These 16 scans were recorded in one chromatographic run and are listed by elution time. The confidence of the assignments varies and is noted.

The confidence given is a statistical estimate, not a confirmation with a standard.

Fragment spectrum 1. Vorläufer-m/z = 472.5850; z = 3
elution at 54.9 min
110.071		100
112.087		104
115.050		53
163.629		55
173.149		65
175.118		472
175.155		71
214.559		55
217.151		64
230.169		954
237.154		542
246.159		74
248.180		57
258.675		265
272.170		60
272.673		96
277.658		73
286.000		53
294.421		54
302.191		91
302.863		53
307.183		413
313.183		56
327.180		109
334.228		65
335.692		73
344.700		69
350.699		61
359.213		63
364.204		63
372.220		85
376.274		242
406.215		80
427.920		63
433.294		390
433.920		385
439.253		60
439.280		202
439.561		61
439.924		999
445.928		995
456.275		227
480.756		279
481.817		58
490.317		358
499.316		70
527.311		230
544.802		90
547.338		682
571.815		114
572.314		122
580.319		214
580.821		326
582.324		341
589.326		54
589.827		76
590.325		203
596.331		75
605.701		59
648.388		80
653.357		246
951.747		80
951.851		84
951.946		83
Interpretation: (tmt)-SRAS(ph)GTGGGK(tmt) 0.99
Chemical formula: C49[13C]8H101N16[15N]2O21P
Theoretical neutral mass: 1414.7335 Da
Stretches of unproven order: S1-R2, S4-G5
Peaks accounted for: 112.087: immonium R-NH3 | 217.151: y2²⁺ | 230.169: cleaved tag | 237.154: b2²⁺ | 272.673: b3²⁺ | 307.183: b4-H3PO4²⁺ | 335.692: b5-H3PO4²⁺ | 376.274: y1 | 433.294: y2 | 439.924: precursor-H3PO4³⁺ | 456.275: b2-NH3 | 490.317: y3 | 527.311: b3-NH3 | 547.338: y4 | 648.388: y5

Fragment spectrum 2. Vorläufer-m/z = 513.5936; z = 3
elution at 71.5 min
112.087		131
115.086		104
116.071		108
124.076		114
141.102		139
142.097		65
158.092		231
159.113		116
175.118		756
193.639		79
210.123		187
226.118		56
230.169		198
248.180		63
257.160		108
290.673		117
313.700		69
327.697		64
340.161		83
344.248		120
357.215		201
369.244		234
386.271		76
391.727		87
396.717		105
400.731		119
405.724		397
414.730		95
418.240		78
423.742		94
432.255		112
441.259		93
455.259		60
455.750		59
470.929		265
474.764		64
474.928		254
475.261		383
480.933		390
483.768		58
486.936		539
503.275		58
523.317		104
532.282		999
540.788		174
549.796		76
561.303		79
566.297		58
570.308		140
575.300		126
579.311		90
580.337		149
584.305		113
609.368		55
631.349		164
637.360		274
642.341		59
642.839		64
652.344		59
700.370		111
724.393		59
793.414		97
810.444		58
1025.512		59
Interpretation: (tmt)-RPGGGSS(ph)VGGGSVR 0.95; alternatively (tmt)-RPGGGS(ph)SVGGGSVR 0.05
Chemical formula: C56[13C]4H105N21[15N]O23P
Theoretical neutral mass: 1537.7565 Da
Stretches of unproven order: P2-G5, S6-S7, G11-V13
Peaks accounted for for the leading candidate: 112.087: immonium R-NH3 | 158.092: y1-NH3 | 175.118: y1 | 193.639: b1²⁺ | 230.169: cleaved tag | 257.160: y2-NH3 | 290.673: b4-NH3²⁺ | 327.697: b5²⁺ | 386.271: b1 | 405.724: b7-H3PO4²⁺ | 418.240: y4 | 455.259: b8-H3PO4²⁺ | 475.261: y5 | 480.933: precursor-H3PO4³⁺ | 483.768: b9-H3PO4²⁺ | 523.317: b3-NH3 | 532.282: y6 | 540.788: b11-H3PO4²⁺ | 580.337: b4-NH3 | 584.305: b12-H3PO4²⁺ | 631.349: y7 | 637.360: b5-NH3 | 700.370: y8-H3PO4 | 724.393: b6-NH3 | 810.444: b7-H3PO4

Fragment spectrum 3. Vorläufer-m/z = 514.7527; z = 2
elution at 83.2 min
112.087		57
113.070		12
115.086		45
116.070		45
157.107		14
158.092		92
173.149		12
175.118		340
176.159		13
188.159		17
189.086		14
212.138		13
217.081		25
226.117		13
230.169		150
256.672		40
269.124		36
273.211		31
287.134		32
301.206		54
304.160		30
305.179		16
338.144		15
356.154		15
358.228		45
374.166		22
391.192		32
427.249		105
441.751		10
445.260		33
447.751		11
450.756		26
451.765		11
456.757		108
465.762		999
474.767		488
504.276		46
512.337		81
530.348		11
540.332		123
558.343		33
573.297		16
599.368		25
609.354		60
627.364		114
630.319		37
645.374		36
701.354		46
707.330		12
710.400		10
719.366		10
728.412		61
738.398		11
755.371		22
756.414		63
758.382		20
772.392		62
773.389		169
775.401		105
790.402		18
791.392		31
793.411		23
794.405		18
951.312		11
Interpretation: (tmt)-AGS(ph)LSER 0.99
Chemical formula: C36[13C]4H71N11[15N]O17P
Theoretical neutral mass: 1027.4902 Da
Stretches of unproven order: none
Peaks accounted for: 112.087: immonium R-NH3 | 157.107: y1-H2O | 158.092: y1-NH3 | 175.118: y1 | 189.086: int(SE-CO) | 217.081: int(SE) | 230.169: cleaved tag | 273.211: a1 | 287.134: y2-NH3 | 301.206: b1 | 304.160: y2 | 358.228: b2 | 374.166: y3-NH3 | 391.192: y3 | 427.249: b3-H3PO4 | 465.762: precursor-H3PO4²⁺ | 504.276: y4 | 540.332: b4-H3PO4 | 573.297: y5-H3PO4 | 627.364: b5-H3PO4 | 630.319: y6-H3PO4 | 707.330: b5-H2O

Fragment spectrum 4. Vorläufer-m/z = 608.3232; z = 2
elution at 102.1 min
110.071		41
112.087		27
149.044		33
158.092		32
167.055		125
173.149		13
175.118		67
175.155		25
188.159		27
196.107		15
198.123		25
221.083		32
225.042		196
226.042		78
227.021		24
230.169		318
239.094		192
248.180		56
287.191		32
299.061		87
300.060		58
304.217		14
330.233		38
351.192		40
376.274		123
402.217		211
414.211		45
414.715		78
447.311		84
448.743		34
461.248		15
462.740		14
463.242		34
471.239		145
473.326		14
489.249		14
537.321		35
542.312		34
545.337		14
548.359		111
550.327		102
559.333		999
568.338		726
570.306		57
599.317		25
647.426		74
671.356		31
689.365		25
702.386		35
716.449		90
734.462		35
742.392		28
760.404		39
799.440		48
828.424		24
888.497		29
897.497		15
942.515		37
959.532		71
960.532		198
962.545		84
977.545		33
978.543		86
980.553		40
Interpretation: (tmt)-GDS(ph)VTAK(tmt) 0.99
Chemical formula: C43[13C]8H89N10[15N]2O19P
Theoretical neutral mass: 1214.6314 Da
Stretches of unproven order: none
Peaks accounted for: 230.169: cleaved tag | 287.191: b1 | 376.274: y1 | 402.217: b2 | 447.311: y2 | 471.239: b3-H3PO4 | 548.359: y3 | 559.333: precursor-H3PO4²⁺ | 570.306: b4-H3PO4 | 599.317: precursor-H2O²⁺ | 647.426: y4 | 671.356: b5-H3PO4 | 716.449: y5-H3PO4 | 742.392: b6-H3PO4

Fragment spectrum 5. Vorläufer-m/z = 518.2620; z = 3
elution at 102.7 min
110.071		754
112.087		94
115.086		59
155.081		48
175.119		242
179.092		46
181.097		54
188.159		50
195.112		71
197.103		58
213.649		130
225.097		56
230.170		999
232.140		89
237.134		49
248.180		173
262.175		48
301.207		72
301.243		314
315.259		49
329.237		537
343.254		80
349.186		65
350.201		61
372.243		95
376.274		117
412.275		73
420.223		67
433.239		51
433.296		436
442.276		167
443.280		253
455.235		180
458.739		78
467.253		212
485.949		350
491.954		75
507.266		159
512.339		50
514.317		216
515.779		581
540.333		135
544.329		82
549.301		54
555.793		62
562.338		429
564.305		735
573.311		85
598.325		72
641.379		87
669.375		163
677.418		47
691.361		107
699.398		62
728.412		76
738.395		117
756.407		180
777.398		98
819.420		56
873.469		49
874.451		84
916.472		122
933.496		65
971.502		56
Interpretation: (tmt)-AAAAANGTSS(ph)PGIR 0.65; alternatively (tmt)-AAAAANGTS(ph)SPGIR 0.20
Peaks accounted for for the leading candidate: 112.087: immonium R-NH3 | 175.119: y1 | 230.170: cleaved tag | 301.207: b1 | 372.243: b2 | 442.276: y4 | 443.280: b3 | 514.317: b4 | 598.325: y6-H3PO4 | 699.398: b6

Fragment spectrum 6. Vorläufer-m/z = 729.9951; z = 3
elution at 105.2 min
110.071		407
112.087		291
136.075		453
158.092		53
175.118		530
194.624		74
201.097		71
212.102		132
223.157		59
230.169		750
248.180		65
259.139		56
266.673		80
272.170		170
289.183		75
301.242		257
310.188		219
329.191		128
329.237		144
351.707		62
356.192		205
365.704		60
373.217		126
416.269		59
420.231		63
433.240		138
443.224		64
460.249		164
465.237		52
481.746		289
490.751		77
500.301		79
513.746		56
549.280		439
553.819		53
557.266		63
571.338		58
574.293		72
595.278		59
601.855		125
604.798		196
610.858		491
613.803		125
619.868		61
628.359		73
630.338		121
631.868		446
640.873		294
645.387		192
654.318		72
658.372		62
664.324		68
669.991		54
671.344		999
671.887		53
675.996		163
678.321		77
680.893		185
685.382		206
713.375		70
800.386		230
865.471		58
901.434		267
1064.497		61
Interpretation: (tmt)-RSSSM(ox)YS(ph)YTEPNSPTR 0.65; alternatively (tmt)-RSSS(ph)M(ox)YSYTEPNSPTR 0.10; alternatively (tmt)-RSS(ph)SM(ox)YSYTEPNSPTR 0.05
Peaks accounted for for the leading candidate: 112.087: immonium R-NH3 | 136.075: immonium Y | 158.092: y1-NH3 | 175.118: y1 | 230.169: cleaved tag | 259.139: y2-NH3 | 356.192: y3-NH3 | 373.217: y3 | 443.224: y4-NH3 | 460.249: y4 | 513.746: b7-H3PO4²⁺ | 557.266: y5-NH3 | 574.293: y5 | 595.278: b8-H3PO4²⁺ | 630.338: b4-NH3 | 654.318: y6-NH3 | 671.344: y6 | 800.386: y7 | 901.434: y8 | 1064.497: y9

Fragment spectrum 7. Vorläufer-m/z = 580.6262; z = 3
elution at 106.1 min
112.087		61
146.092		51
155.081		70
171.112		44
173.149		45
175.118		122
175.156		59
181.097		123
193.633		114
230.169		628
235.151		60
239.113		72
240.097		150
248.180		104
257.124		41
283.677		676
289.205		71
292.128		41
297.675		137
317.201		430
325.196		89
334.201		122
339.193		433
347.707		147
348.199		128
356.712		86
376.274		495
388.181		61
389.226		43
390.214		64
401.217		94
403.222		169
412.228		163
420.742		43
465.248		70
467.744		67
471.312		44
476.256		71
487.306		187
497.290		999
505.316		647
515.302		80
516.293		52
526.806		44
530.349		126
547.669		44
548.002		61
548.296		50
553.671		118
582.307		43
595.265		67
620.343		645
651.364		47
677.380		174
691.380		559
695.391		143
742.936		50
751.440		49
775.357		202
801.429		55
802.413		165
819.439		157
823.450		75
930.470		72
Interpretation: (tmt)-SPT(ph)PTQQADEK(tmt) 0.98
Chemical formula: C65[13C]8H121N16[15N]2O28P
Theoretical neutral mass: 1738.8544 Da
Stretches of unproven order: P2-T3, P4-Q6
Peaks accounted for: 230.169: cleaved tag | 257.124: int(QQ) | 289.205: a1 | 317.201: b1 | 376.274: y1 | 401.217: y5-H2O²⁺ | 465.248: y6-H2O²⁺ | 487.306: y2-H2O | 497.290: b3-H3PO4 | 505.316: y2 | 595.265: b3 | 620.343: y3 | 691.380: y4 | 695.391: b5-H3PO4 | 775.357: b5-H2O | 801.429: y5-H2O | 802.413: y5-NH3 | 819.439: y5 | 823.450: b6-H3PO4 | 930.470: y6-NH3

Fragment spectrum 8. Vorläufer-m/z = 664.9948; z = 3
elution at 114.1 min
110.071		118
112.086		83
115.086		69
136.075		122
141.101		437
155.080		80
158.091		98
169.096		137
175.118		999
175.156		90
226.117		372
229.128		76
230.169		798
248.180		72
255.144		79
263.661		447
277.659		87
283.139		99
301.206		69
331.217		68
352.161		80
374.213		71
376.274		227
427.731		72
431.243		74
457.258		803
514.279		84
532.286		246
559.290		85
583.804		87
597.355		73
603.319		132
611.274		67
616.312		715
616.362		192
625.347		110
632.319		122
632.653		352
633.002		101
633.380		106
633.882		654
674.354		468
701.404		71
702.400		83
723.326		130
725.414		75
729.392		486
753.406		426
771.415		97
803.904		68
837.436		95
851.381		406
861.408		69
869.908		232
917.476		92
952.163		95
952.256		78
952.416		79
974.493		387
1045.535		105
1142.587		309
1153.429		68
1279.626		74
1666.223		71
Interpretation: (tmt)-TGS(ph)PAQPAGGSVAASAGAAR 0.99
Chemical formula: C76[13C]4H135N25[15N]O31P
Theoretical neutral mass: 1991.9629 Da
Stretches of unproven order: G2-A5, G10-V12, S15-A16, G17-A19
Peaks accounted for: 112.086: immonium R-NH3 | 158.091: y1-NH3 | 175.118: y1 | 226.117: int(PAG) | 229.128: y2-NH3 | 230.169: cleaved tag | 283.139: int(PAGG) | 331.217: b1 | 374.213: y4 | 457.258: b3-H3PO4 | 532.286: y6 | 603.319: y7 | 625.347: b5-H3PO4 | 674.354: y8 | 723.326: b5 | 753.406: b6-H3PO4 | 851.381: b6 | 917.476: y11 | 974.493: y12 | 1045.535: y13 | 1142.587: y14

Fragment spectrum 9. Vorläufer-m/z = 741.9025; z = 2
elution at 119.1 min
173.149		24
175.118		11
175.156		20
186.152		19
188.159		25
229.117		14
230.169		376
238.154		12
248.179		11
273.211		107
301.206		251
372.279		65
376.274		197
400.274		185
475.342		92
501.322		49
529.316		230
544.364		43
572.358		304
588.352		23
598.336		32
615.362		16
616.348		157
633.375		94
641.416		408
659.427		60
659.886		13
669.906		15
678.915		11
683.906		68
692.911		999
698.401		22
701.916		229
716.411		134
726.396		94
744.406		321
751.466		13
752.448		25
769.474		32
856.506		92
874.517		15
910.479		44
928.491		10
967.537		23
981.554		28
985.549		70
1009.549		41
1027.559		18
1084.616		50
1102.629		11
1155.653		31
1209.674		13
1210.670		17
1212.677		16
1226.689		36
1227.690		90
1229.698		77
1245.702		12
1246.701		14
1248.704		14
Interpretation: (tmt)-AVESQPS(ph)VK(tmt) 0.99
Chemical formula: C56[13C]8H110N13[15N]2O22P
Theoretical neutral mass: 1481.7897 Da
Stretches of unproven order: P6-S7
Peaks accounted for: 229.117: int(VE) | 230.169: cleaved tag | 273.211: a1 | 301.206: b1 | 372.279: a2 | 376.274: y1 | 400.274: b2 | 475.342: y2 | 501.322: a3 | 529.316: b3 | 544.364: y3-H3PO4 | 588.352: a4 | 598.336: b4-H2O | 616.348: b4 | 641.416: y4-H3PO4 | 692.911: precursor-H3PO4²⁺ | 716.411: a5 | 726.396: b5-H2O | 744.406: b5 | 769.474: y5-H3PO4 | 856.506: y6-H3PO4 | 910.479: b7-H3PO4 | 985.549: y7-H3PO4 | 1009.549: b8-H3PO4 | 1084.616: y8-H3PO4

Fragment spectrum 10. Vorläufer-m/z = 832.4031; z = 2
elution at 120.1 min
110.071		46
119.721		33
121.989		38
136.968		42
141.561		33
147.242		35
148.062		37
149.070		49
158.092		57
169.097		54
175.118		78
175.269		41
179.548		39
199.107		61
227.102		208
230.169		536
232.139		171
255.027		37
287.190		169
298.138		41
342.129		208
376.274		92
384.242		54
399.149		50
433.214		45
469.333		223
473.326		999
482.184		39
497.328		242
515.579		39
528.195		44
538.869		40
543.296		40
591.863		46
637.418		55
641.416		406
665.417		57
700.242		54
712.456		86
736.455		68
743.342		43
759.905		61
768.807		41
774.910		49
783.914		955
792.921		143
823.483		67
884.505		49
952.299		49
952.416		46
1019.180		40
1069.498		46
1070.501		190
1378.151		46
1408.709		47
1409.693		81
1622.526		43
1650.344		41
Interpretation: (tmt)-GPLPAASPSGS(ph)SNGR 0.50; alternatively (tmt)-GPLPAASPS(ph)GSSNGR 0.40
Peaks accounted for for the leading candidate: 158.092: y1-NH3 | 175.118: y1 | 230.169: cleaved tag | 232.139: y2 | 287.190: b1 | 384.242: b2 | 433.214: y4 | 469.333: a3 | 497.328: b3 | 637.418: a5 | 665.417: b5 | 736.455: b6 | 743.342: y8-H3PO4 | 823.483: b7 | 1069.498: y12-H3PO4

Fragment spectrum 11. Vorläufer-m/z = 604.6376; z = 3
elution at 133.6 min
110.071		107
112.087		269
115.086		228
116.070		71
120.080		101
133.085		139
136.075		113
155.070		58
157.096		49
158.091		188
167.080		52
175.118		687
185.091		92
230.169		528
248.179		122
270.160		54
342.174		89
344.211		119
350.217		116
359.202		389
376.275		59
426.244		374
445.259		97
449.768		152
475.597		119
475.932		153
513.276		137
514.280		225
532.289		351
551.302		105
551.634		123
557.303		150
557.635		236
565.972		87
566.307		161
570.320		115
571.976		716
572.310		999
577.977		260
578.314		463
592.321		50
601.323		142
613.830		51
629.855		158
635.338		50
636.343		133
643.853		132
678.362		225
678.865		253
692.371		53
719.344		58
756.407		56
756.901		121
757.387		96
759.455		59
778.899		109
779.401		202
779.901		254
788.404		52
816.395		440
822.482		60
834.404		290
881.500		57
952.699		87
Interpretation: (tmt)-NTSPLRPSGFS(ph)PSR 0.99
Chemical formula: C72[13C]4H124N22[15N]O26P
Theoretical neutral mass: 1810.8930 Da
Stretches of unproven order: P4-R6, P7-G9, P12-S13
Peaks accounted for: 112.087: immonium R-NH3 | 120.080: immonium F | 158.091: y1-NH3 | 175.118: y1 | 230.169: cleaved tag | 342.174: y3-NH3 | 344.211: b1 | 359.202: y3 | 445.259: b2 | 449.768: b6²⁺ | 514.280: b3-H2O | 532.289: b3 | 570.320: b9²⁺ | 571.976: precursor-H3PO4³⁺ | 572.310: precursor-H3PO4³⁺ iso1 | 635.338: b10-NH3²⁺ | 643.853: b10²⁺ | 678.362: b11-H3PO4²⁺ | 678.865: b11-H3PO4²⁺ iso1 | 719.344: y7-H3PO4 | 816.395: y8-H3PO4 | 881.500: b6-NH3

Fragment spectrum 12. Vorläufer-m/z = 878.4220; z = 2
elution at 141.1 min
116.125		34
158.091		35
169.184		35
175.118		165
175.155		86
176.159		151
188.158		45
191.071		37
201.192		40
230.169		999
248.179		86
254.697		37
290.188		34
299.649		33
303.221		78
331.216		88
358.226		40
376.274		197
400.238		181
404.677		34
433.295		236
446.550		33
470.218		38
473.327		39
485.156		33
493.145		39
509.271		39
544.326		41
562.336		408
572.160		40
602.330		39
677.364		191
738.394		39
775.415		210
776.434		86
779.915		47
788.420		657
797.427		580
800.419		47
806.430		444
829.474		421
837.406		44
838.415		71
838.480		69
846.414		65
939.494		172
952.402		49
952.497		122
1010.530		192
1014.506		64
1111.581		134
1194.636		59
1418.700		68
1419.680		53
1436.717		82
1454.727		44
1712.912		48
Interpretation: (tmt)-TS(ph)M(ox)TAYVDEGK(tmt) 0.95
Chemical formula: C66[13C]8H121N14[15N]2O28PS
Theoretical neutral mass: 1754.8204 Da
Stretches of unproven order: S2-M3
Peaks accounted for: 230.169: cleaved tag | 303.221: a1 | 331.216: b1 | 376.274: y1 | 400.238: b2-H3PO4 | 433.295: y2 | 470.218: a2 | 544.326: y3-H2O | 562.336: y3 | 677.364: y4 | 776.434: y5 | 846.414: precursor-CH4SO²⁺ | 939.494: y6 | 1010.530: y7 | 1111.581: y8

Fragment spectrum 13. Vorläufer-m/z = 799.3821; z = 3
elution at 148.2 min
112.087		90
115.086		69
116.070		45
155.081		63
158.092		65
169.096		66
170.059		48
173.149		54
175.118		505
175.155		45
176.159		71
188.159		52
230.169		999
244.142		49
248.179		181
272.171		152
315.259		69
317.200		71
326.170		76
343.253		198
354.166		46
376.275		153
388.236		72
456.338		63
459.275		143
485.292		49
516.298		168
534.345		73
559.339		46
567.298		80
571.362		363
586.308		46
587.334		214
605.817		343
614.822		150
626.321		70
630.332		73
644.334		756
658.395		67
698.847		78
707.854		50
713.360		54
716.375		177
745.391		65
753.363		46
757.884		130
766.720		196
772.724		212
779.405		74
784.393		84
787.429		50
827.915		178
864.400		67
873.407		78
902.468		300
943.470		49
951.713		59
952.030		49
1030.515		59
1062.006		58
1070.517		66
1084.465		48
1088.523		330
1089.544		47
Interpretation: (tmt)-LLDSEDADQAARAS(ph)PPSTSR 0.98
Chemical formula: C92[13C]4H160N28[15N]O40P
Theoretical neutral mass: 2395.1220 Da
Stretches of unproven order: A7-D8, Q9-R12, A13-S14, P15-S19
Peaks accounted for: 112.087: immonium R-NH3 | 158.092: y1-NH3 | 175.118: y1 | 230.169: cleaved tag | 244.142: y2-H2O | 315.259: a1 | 343.253: b1 | 456.338: b2 | 571.362: b3 | 605.817: y12-H3PO4²⁺ | 626.321: y6-H2O | 644.334: y6 | 658.395: b4 | 698.847: y14-H3PO4²⁺ | 713.360: y7-H3PO4 | 757.884: b12²⁺ | 766.720: precursor-H3PO4³⁺ | 784.393: y8-H3PO4 | 787.429: b5 | 827.915: b14-H3PO4²⁺ | 864.400: y17-H3PO4²⁺ | 902.468: b6 | 1070.517: b8-H2O | 1088.523: b8

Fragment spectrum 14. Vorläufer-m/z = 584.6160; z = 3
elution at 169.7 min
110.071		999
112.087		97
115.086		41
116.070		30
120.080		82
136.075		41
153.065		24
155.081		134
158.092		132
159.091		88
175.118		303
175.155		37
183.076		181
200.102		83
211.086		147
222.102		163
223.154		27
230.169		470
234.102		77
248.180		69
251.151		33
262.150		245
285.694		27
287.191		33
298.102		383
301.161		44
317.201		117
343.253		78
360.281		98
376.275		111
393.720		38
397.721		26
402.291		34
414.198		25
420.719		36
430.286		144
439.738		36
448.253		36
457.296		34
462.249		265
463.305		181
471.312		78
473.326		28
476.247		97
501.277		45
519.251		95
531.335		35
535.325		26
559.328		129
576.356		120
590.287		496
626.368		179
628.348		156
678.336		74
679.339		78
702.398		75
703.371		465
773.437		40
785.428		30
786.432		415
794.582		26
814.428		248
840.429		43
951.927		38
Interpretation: (tmt)-SIES(ph)WHLAQESR 0.99
Chemical formula: C70[13C]4H116N20[15N]O26P
Theoretical neutral mass: 1750.8243 Da
Stretches of unproven order: S4-W5, Q9-E10
Peaks accounted for: 110.071: immonium H | 112.087: immonium R-NH3 | 158.092: y1-NH3 | 159.091: immonium W | 175.118: y1 | 200.102: int(AQ) | 223.154: int(HL-CO) | 230.169: cleaved tag | 251.151: int(HL) | 262.150: y2 | 317.201: b1 | 402.291: a2 | 420.719: y7²⁺ | 430.286: b2 | 476.247: b6-H3PO4²⁺ | 519.251: y4 | 531.335: a3 | 559.328: b3 | 590.287: y5 | 628.348: b4-H3PO4 | 703.371: y6 | 814.428: b5-H3PO4 | 840.429: y7

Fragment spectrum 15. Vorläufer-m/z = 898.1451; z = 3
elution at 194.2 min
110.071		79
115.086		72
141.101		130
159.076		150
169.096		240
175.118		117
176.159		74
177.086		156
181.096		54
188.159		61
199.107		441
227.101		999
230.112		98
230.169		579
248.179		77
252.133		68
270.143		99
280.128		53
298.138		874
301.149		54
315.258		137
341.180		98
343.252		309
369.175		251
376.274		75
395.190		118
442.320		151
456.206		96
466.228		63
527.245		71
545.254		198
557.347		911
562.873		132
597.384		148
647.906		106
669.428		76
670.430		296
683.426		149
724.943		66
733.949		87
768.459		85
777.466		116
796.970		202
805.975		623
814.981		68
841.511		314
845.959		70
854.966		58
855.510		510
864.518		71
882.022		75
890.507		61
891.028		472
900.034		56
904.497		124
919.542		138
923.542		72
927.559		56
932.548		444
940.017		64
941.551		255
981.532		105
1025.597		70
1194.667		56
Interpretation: (tmt)-LVDLPK(tmt)S(ph)TATSGVATPAPEAASA 0.90; alternatively (tmt)-LVDLPK(tmt)ST(ph)ATSGVATPAPEAASA 0.05
Chemical formula: C109[13C]8H197N26[15N]2O41P
Theoretical neutral mass: 2691.4138 Da
Stretches of unproven order: P5-K6, S7-G12, T15-A17, P18-A21, S22-A23
Peaks accounted for for the leading candidate: 141.101: int(PA-CO) | 159.076: y2-H2O | 169.096: int(PA) | 177.086: y2 | 181.096: int(TP-H2O) | 199.107: int(TP) | 227.101: int(PE) | 230.112: y3-H2O | 230.169: cleaved tag | 252.133: int(ATP-H2O) | 270.143: int(ATP) | 280.128: int(APE-H2O) | 298.138: int(APE) | 301.149: y4-H2O | 315.258: a1 | 341.180: int(ATPA) | 343.252: b1 | 369.175: int(APEA) | 395.190: int(PAPE) | 442.320: b2 | 456.206: int(PEAAS) | 466.228: int(PAPEA) | 527.245: y6-H2O | 545.254: y6 | 557.347: b3 | 562.873: b6²⁺ | 597.384: b7-H3PO4²⁺ | 647.906: b8-H3PO4²⁺ | 670.430: b4 | 683.426: b9-H3PO4²⁺ | 733.949: b10-H3PO4²⁺ | 777.466: b11-H3PO4²⁺ | 805.975: b12-H3PO4²⁺ | 845.959: b12-H2O²⁺ | 854.966: b12²⁺ | 855.510: b13-H3PO4²⁺ | 891.028: b14-H3PO4²⁺ | 904.497: b13²⁺ | 940.017: b14²⁺ | 941.551: b15-H3PO4²⁺ | 981.532: b15-H2O²⁺ | 1025.597: b17-H3PO4²⁺

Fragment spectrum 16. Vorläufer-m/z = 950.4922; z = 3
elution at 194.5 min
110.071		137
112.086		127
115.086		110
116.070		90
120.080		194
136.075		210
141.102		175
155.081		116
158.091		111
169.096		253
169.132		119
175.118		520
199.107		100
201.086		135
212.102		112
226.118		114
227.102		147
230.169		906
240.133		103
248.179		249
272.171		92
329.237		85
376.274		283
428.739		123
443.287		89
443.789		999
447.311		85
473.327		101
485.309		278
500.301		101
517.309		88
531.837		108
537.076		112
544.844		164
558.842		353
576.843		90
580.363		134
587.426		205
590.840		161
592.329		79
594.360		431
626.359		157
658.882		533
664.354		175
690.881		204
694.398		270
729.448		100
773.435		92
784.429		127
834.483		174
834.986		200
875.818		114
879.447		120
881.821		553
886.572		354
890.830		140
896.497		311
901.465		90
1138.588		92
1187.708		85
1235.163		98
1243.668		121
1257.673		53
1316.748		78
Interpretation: (tmt)-K(tmt)ALDM(ox)FAEATGLEASQLRTS(ph)R 0.45; alternatively (tmt)-K(tmt)ALDM(ox)FAEATGLEAS(ph)QLRTSR 0.20; alternatively (tmt)-K(tmt)ALDM(ox)FAEAT(ph)GLEASQLRTSR 0.15; alternatively (tmt)-K(tmt)ALDM(ox)FAEATGLEASQLRT(ph)SR 0.10
Peaks accounted for for the leading candidate: 112.086: immonium R-NH3 | 120.080: immonium F | 158.091: y1-NH3 | 175.118: y1 | 230.169: cleaved tag | 443.789: b4²⁺ | 517.309: b5²⁺ | 587.426: b1 | 590.840: b6²⁺ | 626.359: b7²⁺ | 690.881: b8²⁺ | 886.572: b4 | 1187.708: b7-CH4SO | 1316.748: b8-CH4SO

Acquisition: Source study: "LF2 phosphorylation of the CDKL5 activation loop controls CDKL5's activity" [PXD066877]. Material from Chlamydomonas reinhardtii was analysed. Experimental condition: method: TMT 6-plex, Q Exactive Plus. Proteins were digested with trypsin. Fragmentation = HCD.